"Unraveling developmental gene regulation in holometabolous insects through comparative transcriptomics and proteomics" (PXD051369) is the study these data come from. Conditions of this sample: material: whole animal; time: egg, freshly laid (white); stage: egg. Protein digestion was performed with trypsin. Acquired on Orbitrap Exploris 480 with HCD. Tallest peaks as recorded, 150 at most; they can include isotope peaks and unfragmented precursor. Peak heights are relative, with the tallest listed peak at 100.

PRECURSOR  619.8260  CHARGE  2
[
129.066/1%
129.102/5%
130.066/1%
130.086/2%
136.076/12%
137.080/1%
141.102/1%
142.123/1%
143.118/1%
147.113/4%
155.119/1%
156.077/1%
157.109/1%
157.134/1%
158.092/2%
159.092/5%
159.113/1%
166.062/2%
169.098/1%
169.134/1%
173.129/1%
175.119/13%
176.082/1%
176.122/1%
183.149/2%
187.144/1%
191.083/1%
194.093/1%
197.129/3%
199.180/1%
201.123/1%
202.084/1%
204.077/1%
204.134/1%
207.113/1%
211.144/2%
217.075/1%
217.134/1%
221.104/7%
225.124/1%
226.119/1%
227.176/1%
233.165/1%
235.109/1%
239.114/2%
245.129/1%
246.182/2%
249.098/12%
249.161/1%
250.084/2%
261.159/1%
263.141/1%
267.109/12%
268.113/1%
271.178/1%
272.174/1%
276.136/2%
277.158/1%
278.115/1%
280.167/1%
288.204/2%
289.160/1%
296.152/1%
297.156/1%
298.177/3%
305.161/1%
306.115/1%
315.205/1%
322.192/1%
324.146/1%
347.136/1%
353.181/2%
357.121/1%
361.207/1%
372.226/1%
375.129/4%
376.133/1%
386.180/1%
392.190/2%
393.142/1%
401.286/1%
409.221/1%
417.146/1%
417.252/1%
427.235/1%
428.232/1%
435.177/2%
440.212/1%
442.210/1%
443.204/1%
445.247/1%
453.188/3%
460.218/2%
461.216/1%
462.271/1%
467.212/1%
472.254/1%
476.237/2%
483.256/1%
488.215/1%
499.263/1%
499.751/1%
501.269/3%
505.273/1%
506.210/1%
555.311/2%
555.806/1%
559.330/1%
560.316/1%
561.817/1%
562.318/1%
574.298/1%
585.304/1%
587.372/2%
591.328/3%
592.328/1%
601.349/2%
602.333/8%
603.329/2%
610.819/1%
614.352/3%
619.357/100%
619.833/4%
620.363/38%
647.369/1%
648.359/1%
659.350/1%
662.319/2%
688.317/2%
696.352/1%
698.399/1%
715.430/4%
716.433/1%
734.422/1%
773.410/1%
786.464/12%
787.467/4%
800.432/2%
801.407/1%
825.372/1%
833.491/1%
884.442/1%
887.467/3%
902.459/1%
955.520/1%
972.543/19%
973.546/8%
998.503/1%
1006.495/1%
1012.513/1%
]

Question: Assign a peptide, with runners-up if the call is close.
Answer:
* EHWAQWLIR (prob. 99%)

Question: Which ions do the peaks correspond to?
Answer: y1-H2O at 157.109; y1-NH3 at 158.092; imm(W) at 159.092; y1 at 175.119; y1 M+1 at 176.122; int. LI-CO at 199.180; int. LI at 227.176; a2 at 239.114; b2-H2O at 249.098; b2 at 267.109; b2 M+1 at 268.113; y2-NH3 at 271.178; y2 at 288.204; int. HW-CO at 296.152; int. HW at 324.146; int. WAQ at 386.180; y3 at 401.286; int. QWL at 428.232; b3-H2O at 435.177; b3 at 453.188; b4-H2O at 506.210; y8^2+ at 555.311; y4 at 587.372; p-H2O^2+ at 610.819; y5-NH3 at 698.399; y5 at 715.430; y5 M+1 at 716.433; y6 at 786.464; y6 M+1 at 787.467; y7-NH3 at 955.520; y7 at 972.543; y7 M+1 at 973.546

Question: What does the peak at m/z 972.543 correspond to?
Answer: The ion y7 gives the peak at m/z 972.543; it corresponds to the last 7 residues (WAQWLIR), charge 1+.

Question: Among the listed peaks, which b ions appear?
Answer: b2 and b3.

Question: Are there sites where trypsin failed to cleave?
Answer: No missed cleavages.

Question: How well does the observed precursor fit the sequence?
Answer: The m/z calculates to 619.8251, so the error is +1.5 ppm.